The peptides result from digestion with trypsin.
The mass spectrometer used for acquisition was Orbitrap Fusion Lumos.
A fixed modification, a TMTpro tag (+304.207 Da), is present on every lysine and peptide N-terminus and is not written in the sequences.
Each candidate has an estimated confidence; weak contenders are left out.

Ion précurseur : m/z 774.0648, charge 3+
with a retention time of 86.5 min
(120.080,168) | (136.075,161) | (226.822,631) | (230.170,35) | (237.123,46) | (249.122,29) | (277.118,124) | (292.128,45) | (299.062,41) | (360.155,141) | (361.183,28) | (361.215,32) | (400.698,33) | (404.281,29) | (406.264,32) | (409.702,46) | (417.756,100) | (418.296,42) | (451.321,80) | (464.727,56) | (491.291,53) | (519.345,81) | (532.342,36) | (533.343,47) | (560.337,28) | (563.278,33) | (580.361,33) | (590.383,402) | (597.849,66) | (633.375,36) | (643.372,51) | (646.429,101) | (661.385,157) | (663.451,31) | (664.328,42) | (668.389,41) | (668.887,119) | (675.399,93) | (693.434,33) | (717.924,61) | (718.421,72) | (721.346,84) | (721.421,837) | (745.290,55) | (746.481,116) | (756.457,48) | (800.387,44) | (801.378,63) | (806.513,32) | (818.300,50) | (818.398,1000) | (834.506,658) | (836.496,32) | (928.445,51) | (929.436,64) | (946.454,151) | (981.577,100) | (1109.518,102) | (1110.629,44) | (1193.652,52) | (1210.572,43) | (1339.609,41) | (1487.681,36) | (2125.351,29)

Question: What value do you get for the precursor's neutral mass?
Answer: By the relation M = (m/z − 1.00728) × 3, M is 2319.173 Da.

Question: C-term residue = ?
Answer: R = arginine.

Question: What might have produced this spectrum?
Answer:
- TLAMIFETYQPGTTTGER [almost certain, 99%]

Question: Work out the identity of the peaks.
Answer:
- y3, 361.183
- y5, 563.278
- y6, 664.328
- y7, 721.346
- y8, 818.398
- y8(2+), 409.702
- y9, 946.454
- y10, 1109.518
- y11, 1210.572
- y12, 1339.609
- y14(2+), 800.387
- b1, 406.264
- b2, 519.345
- b3, 590.383
- b4, 721.421
- b5, 834.506
- b6, 981.577
- b7, 1110.629
- y8-NH3, 801.378
- y8-H2O(2+), 400.698
- y9-H2O, 928.445
- y9-NH3, 929.436
- y9-H2O(2+), 464.727
- b8-H2O, 1193.652
- a5, 806.513
- int. FE-CO, 249.122
- int. FE, 277.118
- int. YQ, 292.128
- immonium F, 120.080
- immonium Y, 136.075

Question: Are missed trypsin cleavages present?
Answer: It has none.

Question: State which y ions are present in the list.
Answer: y3, y5, y6, y7, y8, y9, y10, y11, y12 and y14.

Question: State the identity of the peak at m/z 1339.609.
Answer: The peak at m/z 1339.609 is assigned to y12, which represents the last 12 residues (ETYQPGTTTGER), charge 1+.